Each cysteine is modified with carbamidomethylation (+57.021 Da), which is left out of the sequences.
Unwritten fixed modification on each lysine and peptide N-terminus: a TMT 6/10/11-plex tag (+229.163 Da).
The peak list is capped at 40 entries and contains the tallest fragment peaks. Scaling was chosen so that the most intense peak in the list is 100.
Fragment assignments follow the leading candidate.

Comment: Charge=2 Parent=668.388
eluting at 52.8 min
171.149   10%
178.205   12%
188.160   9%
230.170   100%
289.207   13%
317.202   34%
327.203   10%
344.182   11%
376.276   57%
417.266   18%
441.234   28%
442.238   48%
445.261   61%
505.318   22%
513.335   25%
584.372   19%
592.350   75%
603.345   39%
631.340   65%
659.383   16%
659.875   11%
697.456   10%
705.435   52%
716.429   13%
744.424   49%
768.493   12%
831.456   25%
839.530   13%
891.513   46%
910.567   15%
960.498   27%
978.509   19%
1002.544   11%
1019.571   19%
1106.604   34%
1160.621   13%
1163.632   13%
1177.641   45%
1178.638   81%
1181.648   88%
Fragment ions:
m/z 376.276: y1 +K
m/z 505.318: y2 +E
m/z 592.350: y3 +S
m/z 705.435: y4 +L
m/z 891.513: y5 +W
m/z 1019.571: y6 +Q
m/z 317.202: b1 +S
m/z 445.261: b2 +Q
m/z 631.340: b3 +W
m/z 744.424: b4 +L
m/z 831.456: b5 +S
m/z 960.498: b6 +E
m/z 1002.544: y6-17
m/z 289.207: a1
m/z 417.266: a2
m/z 603.345: a3
m/z 716.429: a4
m/z 659.383: prec-18^2
m/z 659.875: prec-17^2
m/z 230.170: tag ion
What it could be:
* SQWLSEK (almost certain)
Modifications: only the fixed ones; Elemental formula: C55[13C]8H100N12[15N]2O17; Matched intensity: 59%

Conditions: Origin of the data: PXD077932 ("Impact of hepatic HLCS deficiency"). Material from Mus musculus was analysed. Recorded for this sample: run type: fraction series; material: liver; genotype: Hlcs floxed; time: 24 h fasted; tmt mix: eGFP-injected control and iCre-injected Hlcs liver knockout; fraction: 9. Protein cleavage by trypsin. Instrument used: Orbitrap Fusion Lumos. Fragmentation used: HCD.